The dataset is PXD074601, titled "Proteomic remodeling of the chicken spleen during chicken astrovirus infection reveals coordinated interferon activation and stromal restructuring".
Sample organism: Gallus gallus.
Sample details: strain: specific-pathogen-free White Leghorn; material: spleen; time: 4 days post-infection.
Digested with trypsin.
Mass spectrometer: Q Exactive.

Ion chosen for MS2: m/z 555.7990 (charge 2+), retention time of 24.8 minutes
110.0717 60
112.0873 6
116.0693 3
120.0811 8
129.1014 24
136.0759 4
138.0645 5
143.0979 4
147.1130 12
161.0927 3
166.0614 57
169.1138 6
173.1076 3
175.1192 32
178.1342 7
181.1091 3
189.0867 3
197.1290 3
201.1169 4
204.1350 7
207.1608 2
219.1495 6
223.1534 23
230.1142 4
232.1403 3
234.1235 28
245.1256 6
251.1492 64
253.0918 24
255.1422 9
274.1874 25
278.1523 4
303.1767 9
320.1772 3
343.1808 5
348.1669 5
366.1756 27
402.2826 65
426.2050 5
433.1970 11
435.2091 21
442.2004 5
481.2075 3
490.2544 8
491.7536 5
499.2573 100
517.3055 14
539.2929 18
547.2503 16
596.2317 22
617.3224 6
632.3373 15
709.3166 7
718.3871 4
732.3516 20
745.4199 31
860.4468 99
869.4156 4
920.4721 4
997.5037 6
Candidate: IHDIDDVRK - 0.99
Modifications: none | Formula: C47H79N15O16 | Monoisotopic mass: 1109.5829 Da | Share of listed intensity explained: 60% | Source protein: inorganic diphosphatase (PPA2, A0A8V0XKR9) | Protein positions: 222-230 | Organism: Gallus gallus
Annotation:
110.0717 60 imm(H)
112.0873 6 imm(R-NH3)
116.0693 3 n/a
120.0811 8 n/a
129.1014 24 y1-H2O
136.0759 4 n/a
138.0645 5 n/a
143.0979 4 n/a
147.1130 12 y1
161.0927 3 n/a
166.0614 57 n/a
169.1138 6 n/a
173.1076 3 n/a
175.1192 32 n/a
178.1342 7 n/a
181.1091 3 n/a
189.0867 3 n/a
197.1290 3 n/a
201.1169 4 n/a
204.1350 7 n/a
207.1608 2 n/a
219.1495 6 n/a
223.1534 23 a2
230.1142 4 n/a
232.1403 3 n/a
234.1235 28 n/a
245.1256 6 n/a
251.1492 64 b2
253.0918 24 HD internal
255.1422 9 n/a
274.1874 25 n/a
278.1523 4 n/a
303.1767 9 n/a
320.1772 3 n/a
343.1808 5 n/a
348.1669 5 b3-H2O
366.1756 27 b3
402.2826 65 y3
426.2050 5 n/a
433.1970 11 n/a
435.2091 21 n/a
442.2004 5 n/a
481.2075 3 HDID internal
490.2544 8 y8-H2O++
491.7536 5 n/a
499.2573 100 y8++
517.3055 14 y4
539.2929 18 n/a
547.2503 16 n/a
596.2317 22 n/a
617.3224 6 n/a
632.3373 15 y5
709.3166 7 b6
718.3871 4 n/a
732.3516 20 n/a
745.4199 31 y6
860.4468 99 y7
869.4156 4 n/a
920.4721 4 n/a
997.5037 6 y8